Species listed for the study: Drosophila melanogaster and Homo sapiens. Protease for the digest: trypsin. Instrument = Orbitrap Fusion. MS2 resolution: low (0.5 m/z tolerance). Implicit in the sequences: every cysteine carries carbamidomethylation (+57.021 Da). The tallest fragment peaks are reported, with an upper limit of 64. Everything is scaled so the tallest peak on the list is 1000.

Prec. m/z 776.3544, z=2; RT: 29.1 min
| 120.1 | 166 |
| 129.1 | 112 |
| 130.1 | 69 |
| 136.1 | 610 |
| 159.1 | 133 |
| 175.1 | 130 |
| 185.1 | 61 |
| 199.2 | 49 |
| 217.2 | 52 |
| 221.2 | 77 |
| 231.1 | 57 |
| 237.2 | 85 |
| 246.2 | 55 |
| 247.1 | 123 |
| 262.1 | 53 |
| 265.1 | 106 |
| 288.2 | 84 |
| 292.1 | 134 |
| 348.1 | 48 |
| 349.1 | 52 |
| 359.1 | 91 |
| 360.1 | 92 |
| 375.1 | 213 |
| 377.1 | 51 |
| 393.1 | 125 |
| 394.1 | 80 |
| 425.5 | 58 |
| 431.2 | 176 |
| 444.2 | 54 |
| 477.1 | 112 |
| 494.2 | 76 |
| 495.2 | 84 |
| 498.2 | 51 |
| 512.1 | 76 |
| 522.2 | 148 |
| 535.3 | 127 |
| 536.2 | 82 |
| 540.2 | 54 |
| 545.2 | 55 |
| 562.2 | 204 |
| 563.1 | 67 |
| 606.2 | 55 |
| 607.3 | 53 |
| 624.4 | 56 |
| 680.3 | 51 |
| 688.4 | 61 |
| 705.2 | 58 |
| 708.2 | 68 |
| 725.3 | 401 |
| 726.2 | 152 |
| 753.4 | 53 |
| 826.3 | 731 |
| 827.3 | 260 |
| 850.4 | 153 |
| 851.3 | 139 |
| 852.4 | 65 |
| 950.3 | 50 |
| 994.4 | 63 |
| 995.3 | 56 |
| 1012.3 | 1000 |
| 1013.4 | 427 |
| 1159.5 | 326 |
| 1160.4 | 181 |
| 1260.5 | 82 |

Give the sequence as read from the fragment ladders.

The precursor m/z of 776.3544 at charge 2+ translates to a neutral mass of 1550.694 Da.

Starting from water plus a proton (19.018), the y series reads from the C-terminus:
y1 175.1: +156.1 = R
y2 246.2: +71.1 = A
y3 360.1: +113.9 = N
y4 431.2: +71.1 = A
y5 562.2: +131.0 = M
y6 725.3: +163.1 = Y
y7 826.3: +101.0 = T
y8 1012.3: +186.0 = W
y9 1159.5: +147.2 = F
y10 1260.5: +101.0 = T
Whole peptide (MH+) minus the last y ion: 291.2 = a gap, perhaps C(+57.02) + M, or K/Q + Y

The b-ion series, read from the N-terminus, with a start of 1.007 (one proton):
b ion 129.1: +128.1 = a gap, perhaps K/Q, or A + G
b ion 292.1: +163.0 = Y
b ion 393.1: +101.0 = T
b ion 540.2: +147.1 = F

The steps fix (128.1 Da)YTFWTYMANAR, where a mass stands for residues that they leave open.

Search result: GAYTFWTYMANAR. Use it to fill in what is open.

GA weighs 128.059, for the gap of 128.1.
Calculated mass 1550.698 Da; observed 1550.694 Da.

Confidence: 0.99
Fragment annotation: y8 1012.3; y7 826.3; Y immonium 136.1; y8 M+1 1013.4; y6 725.3; y9 1159.5; b4-H2O 375.1; y5 562.2; y9 M+1 1160.4; y4 431.2; F immonium 120.1; b5-H2O 522.2; b3 292.1; W immonium 159.1; y1 175.1; b4 393.1; b2 129.1; y3 360.1; y10 1260.5; a5 512.1; y5 M+1 563.1; y8-H2O 994.4; y2 246.2; y5-NH3 545.2; b5 540.2